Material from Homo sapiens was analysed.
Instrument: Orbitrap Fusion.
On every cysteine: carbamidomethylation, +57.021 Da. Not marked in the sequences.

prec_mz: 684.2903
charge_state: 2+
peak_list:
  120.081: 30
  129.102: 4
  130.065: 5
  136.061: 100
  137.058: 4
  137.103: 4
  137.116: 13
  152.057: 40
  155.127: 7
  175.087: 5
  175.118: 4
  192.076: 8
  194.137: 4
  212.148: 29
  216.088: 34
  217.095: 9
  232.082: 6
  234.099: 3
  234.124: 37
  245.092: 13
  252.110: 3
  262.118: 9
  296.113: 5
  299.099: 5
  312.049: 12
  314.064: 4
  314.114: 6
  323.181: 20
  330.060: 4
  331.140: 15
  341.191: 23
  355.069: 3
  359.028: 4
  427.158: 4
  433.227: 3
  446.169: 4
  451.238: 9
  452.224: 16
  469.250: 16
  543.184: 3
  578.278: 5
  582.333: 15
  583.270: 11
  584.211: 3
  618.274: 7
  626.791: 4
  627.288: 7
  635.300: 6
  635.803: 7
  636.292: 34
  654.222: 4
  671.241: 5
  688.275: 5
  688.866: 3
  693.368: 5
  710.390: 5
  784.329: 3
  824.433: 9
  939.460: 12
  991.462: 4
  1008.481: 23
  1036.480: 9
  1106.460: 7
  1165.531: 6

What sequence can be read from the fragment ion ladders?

The precursor appears at m/z 684.2903 with charge 2+; its neutral mass is 1366.566 Da.

Reading from the C-terminal end, the y series starts at water plus a proton (19.018):
y1 155.127: +136.109 = K(+8.01)
y2 212.148: +57.021 = G
y3 341.191: +129.043 = E
y4 469.250: +128.059 = Q
y5 582.333: +113.083 = L/I
y6 710.390: +128.057 = Q
y7 824.433: +114.043 = N
y8 939.460: +115.027 = D
y9 1106.460: +167.000 = S(+79.97)
Remaining mass between the last y ion and MH+: 261.11 = perhaps F + N (order unknown)

From these steps alone: (261.11 Da)S(ph)DNQLQEGK(+8). Any L could be I.

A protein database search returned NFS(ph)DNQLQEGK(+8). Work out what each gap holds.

- NF: calculated 261.111, observed 261.11
The peptide's calculated mass is 1366.565 Da.

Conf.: secure
Interpreted peaks: 120.08 [F immonium], 137.12 [y1-H2O], 155.13 [y1], 194.14 [y2-H2O], 212.15 [y2], 234.12 [a2], 245.09 [b2-NH3], 262.12 [b2], 323.18 [y3-H2O], 331.14 [b3-H3PO4], 341.19 [y3], 446.17 [b4-H3PO4], 451.24 [y4-H2O], 452.22 [y4-NH3], 469.25 [y4], 578.28 [y10-H3PO4++], 582.33 [y5], 635.30 [p-H3PO4++], 635.80 [p-H3PO4++ M+1], 688.28 [b6-H3PO4], 693.37 [y6-NH3], 710.39 [y6], 824.43 [y7], 939.46 [y8], 1008.48 [y9-H3PO4], 1106.46 [y9]